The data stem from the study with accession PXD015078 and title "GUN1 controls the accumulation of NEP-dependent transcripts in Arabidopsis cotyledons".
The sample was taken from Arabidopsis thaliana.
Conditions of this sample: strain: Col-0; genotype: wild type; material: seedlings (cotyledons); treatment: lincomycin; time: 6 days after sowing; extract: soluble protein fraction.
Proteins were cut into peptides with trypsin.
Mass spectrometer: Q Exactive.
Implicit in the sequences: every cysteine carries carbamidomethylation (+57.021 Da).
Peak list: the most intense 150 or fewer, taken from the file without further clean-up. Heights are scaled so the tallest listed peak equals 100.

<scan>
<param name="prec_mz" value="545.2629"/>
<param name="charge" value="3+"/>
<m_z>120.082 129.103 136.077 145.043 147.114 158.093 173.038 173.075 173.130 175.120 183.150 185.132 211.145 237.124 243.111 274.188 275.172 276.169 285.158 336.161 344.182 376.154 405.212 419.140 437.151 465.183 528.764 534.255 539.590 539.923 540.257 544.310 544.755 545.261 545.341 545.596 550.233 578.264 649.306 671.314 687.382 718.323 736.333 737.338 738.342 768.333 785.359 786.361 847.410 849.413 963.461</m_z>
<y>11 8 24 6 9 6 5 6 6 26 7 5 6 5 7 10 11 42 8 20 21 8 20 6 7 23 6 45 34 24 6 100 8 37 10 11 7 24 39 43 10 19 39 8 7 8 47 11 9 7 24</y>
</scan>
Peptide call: M[Oxidation]AT[Dehydrated]YLASLNHEETR - likely, 65% / M[Oxidation]ATYLAS[Dehydrated]LNHEETR - unlikely, 15%
Fragment assignments under the best match:
175.12  y1
276.17  y2
405.21  y3
534.26  y4
671.31  y5
336.16  y5^2
785.36  y6
528.76  y9^2
465.18  b4
578.26  b5
649.31  b6
736.33  b7
963.46  b9
158.09  y1-NH3
768.33  y6-NH3
718.32  b7-H2O
539.59  prec-NH3^3
545.26  prec^3
136.08  imm Y
539.92  prec-NH3^3 iso1
540.26  prec-NH3^3 iso2
545.60  prec^3 iso1
737.34  b7 iso1
738.34  b7 iso2
786.36  y6 iso1